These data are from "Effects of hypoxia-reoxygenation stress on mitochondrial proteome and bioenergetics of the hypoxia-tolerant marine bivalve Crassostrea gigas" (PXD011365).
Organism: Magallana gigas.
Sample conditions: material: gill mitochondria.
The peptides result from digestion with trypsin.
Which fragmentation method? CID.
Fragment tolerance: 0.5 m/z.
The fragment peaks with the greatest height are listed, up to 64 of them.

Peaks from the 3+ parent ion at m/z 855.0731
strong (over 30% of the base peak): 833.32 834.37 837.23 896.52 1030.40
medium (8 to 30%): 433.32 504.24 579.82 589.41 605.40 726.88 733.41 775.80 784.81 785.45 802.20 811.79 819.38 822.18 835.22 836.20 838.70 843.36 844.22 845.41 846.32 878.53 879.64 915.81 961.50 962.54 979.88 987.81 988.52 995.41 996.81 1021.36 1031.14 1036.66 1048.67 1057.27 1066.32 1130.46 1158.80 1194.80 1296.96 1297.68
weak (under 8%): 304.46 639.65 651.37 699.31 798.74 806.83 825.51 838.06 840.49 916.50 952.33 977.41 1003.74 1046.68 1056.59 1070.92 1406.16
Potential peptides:
1. IPFGGYVVQGSNGEYVYQTAEER (99%)
Modifications: none; Elemental formula: C115H167N29O38; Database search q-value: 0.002; Species: Magallana gigas; Observed mass: 2562.197 Da
Assigned peaks: 304.46 (y2+), 433.32 (y3+), 504.24 (y4+), 579.82 (y9++), 605.40 (y5+), 733.41 (y6+), 784.81 (b15++), 802.20 (y14++), 825.51 (b16-H2O++), 833.32 (b8+), 834.37 (b16++), 878.53 (y7-H2O+), 879.64 (y7-H2O+ isotope), 896.52 (y7+), 915.81 (y16++ or b17++), 961.50 (b9+), 962.54 (b9+ isotope), 977.41 (y8-H2O+), 979.88 (b18++), 995.41 (y8+), 1030.40 (b19++), 1046.68 (y18++), 1057.27 (b20-H2O++), 1066.32 (b20++ or y19-H2O++), 1130.46 (b21++), 1158.80 (y9+)